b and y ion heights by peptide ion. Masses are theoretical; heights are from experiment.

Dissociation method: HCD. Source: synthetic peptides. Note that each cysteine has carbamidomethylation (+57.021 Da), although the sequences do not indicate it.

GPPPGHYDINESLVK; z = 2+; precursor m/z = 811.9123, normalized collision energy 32
147.113 24 y1
155.081 100 b2
246.181 24 y2
252.134 24 b3
349.187 5 b4
359.265 5 y3
406.208 5 b5
446.297 11 y4
543.267 11 b6
589.267 5 b11^2+
632.783 8 b12^2+
686.349 8 y12^2+
689.383 8 y6
706.331 5 b7
734.875 58 y13^2+
783.402 5 y14^2+
802.467 11 y7
821.358 3 b8
917.494 11 y8
934.442 5 b9
1080.557 13 y9
1177.527 5 b11
1217.616 11 y10
1264.559 8 b12
1274.638 16 y11
1371.690 47 y12
1377.643 11 b13
1468.743 50 y13

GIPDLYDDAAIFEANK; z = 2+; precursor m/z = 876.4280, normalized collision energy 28
147.113 6 y1
171.113 4 b2
261.156 10 y2
268.166 5 b3
332.193 16 y3
383.193 5 b4
461.235 22 y4
496.277 8 b5
608.304 31 y5
721.388 17 y6
791.375 100 y14^2+
792.425 17 y7
863.462 16 y8
978.489 20 y9
1093.516 48 y10
1256.579 45 y11
1369.663 17 y12
1484.690 11 y13
1581.743 10 y14

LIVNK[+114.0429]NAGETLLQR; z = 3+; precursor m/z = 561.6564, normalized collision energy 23
175.119 4 y1
227.175 45 b2
265.176 1 y4^2+
303.178 8 y2
315.700 5 y5^2+
326.244 5 b3
398.737 1 b6^2+
416.262 23 y3
434.256 4 b7^2+
440.287 2 b4
444.251 2 y8^2+
462.767 2 b8^2+
501.272 2 y9^2+
527.288 5 b9^2+
529.346 12 y4
577.812 5 b10^2+
622.341 9 y10^2+
630.393 17 y5
634.354 2 b11^2+
679.363 22 y11^2+
682.425 2 b5
728.897 100 y12^2+
759.436 5 y6
785.439 8 y13^2+
796.468 1 b6
816.457 14 y7
867.505 1 b7
887.495 3 y8
1001.537 3 y9
1053.569 1 b9
1154.616 1 b10

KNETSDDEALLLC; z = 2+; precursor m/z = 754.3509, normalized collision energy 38
179.048 100 y1
243.145 3 b2
292.133 38 y2
372.188 3 b3
405.217 2 y3
460.186 2 b8^2+
473.235 2 b4
560.267 1 b5
675.294 5 b6
790.321 7 b7
919.364 11 b8
990.401 23 b9
1103.485 13 b10
1216.569 3 b11

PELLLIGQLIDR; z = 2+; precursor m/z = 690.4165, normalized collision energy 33
175.119 21 y1
227.103 100 b2
290.146 4 y2
340.187 91 b3
403.230 5 y3
453.271 38 b4
516.314 4 y4
566.355 19 b5
644.373 5 y5
679.439 3 b6
701.394 59 y6
814.478 46 y7
927.562 34 y8
1040.646 15 y9
1153.730 8 y10

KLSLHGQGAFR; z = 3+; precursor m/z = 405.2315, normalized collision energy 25
175.119 5 y1
242.186 2 b2
290.184 9 b5^2+
318.695 5 b6^2+
382.724 2 b7^2+
386.696 38 y7^2+
393.224 3 y3
411.235 1 b8^2+
442.302 5 b4
443.238 9 y8^2+
450.246 25 y4
486.754 58 y9^2+
543.296 100 y10^2+
578.305 8 y5
635.326 45 y6
772.385 8 y7
885.469 1 y8

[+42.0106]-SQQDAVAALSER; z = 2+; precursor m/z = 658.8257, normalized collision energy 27
175.119 9 y1
258.108 6 b2
304.162 8 y2
386.167 10 b3
391.194 43 y3
501.194 32 b4
504.278 62 y4
530.275 6 y10^2+
572.231 45 b5
575.315 39 y5
594.304 7 y11^2+
646.352 100 y6
671.299 26 b6
742.337 15 b7
745.420 50 y7
813.374 9 b8
816.457 35 y8
931.484 44 y9
1059.543 20 y10

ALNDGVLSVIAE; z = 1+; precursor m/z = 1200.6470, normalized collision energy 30
185.128 26 b2
299.171 20 b3
414.198 28 b4
471.220 27 b5
570.288 100 b6
683.372 25 b7
770.404 36 b8
869.473 24 b9

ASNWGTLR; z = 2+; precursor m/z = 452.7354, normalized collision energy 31
159.076 14 b2
175.119 16 y1
288.203 6 y2
316.679 3 y5^2+
389.251 11 y3
446.272 100 y4
459.199 1 b4
632.352 58 y5
746.394 34 y6
833.426 9 y7

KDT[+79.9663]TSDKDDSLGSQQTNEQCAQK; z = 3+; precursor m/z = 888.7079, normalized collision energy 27
147.113 17 y1
244.129 25 b2
275.171 13 y2
346.208 20 y3
425.143 17 b3
506.239 29 y4
526.191 5 b4
543.703 6 b9^2+
553.748 7 y9^2+
587.219 6 b10^2+
613.223 5 b5
617.778 13 y10^2+
634.298 25 y5
643.761 21 b11^2+
661.294 9 y11^2+
672.272 13 b12^2+
689.804 22 y12^2+
715.788 27 b13^2+
728.250 14 b6
746.346 12 y13^2+
763.340 22 y6
779.817 37 b14^2+
789.862 17 y14^2+
843.846 59 b15^2+
847.376 5 y15^2+
877.383 100 y7
894.370 35 b16^2+
951.392 11 b17^2+
968.937 14 y17^2+
971.372 6 b8
978.431 87 y8
1015.913 20 b18^2+
1026.450 5 y18^2+
1069.966 11 y19^2+
1079.942 18 b19^2+
1086.399 17 b9
1106.490 58 y9
1120.490 29 y20^2+
1159.958 10 b20^2+
1173.431 8 b10
1195.476 14 b21^2+
1210.997 15 y21^2+
1234.548 16 y10
1259.505 19 b22^2+
1268.511 10 y22^2+
1286.515 17 b11
1321.580 13 y11
1343.536 8 b12
1378.602 27 y12
1430.568 5 b13
1558.627 5 b14

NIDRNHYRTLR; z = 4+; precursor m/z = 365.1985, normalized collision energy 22
228.134 2 b2
282.496 6 y6^3+
354.711 9 y5^2+
357.181 32 b8^3+
372.544 12 y8^3+
410.887 100 y9^3+
423.241 3 y6^2+
448.581 48 y10^3+
480.262 1 y7^2+